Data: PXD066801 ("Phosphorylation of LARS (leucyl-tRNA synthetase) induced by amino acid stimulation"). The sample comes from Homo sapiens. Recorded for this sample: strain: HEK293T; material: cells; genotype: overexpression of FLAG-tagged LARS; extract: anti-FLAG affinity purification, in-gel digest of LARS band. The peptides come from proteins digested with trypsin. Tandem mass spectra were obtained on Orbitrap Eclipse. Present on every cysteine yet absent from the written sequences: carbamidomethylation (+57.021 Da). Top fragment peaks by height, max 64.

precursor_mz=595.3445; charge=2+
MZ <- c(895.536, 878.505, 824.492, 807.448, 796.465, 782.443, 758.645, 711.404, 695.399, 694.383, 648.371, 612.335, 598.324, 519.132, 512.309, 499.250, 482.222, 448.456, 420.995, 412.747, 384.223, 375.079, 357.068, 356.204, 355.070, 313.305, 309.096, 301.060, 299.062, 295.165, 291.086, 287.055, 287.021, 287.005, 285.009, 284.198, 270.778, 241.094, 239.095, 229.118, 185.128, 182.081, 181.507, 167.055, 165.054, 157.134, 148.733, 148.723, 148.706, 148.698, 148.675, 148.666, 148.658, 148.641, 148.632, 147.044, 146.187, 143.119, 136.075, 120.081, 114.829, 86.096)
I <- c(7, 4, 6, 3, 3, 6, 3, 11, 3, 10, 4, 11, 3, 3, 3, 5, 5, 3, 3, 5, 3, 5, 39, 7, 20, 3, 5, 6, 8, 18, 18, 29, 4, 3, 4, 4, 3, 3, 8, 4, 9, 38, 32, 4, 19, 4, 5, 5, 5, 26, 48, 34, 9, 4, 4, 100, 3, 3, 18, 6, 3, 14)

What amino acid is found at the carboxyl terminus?
The residue is tyrosine (Y).

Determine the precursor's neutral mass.
That works out to 1188.674 Da: (m/z − 1.00728) × 2.

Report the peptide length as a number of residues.
11 residues.

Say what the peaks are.
* 86.096 = immonium L/I
* 136.075 = immonium Y
* 182.081 = y1
* 229.118 = b2
* 284.198 = int. VLA
* 295.165 = y2
* 384.223 = int. VGNI
* 482.222 = b5-NH3
* 499.250 = b5
* 612.335 = b6
* 694.383 = b7-NH3
* 711.404 = b7
* 824.492 = b8
* 878.505 = b9-NH3

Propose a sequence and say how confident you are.
1) LDVGNIVLALY 0.99

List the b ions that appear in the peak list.
b2, b5, b6, b7 and b8.

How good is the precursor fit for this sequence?
The computed m/z is 595.3450; the error is therefore -0.8 ppm.

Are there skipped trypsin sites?
Count: 0.

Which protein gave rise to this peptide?
Large neutral amino acids transporter small subunit 1 (SLC7A5, Q01650), residues 238 to 248.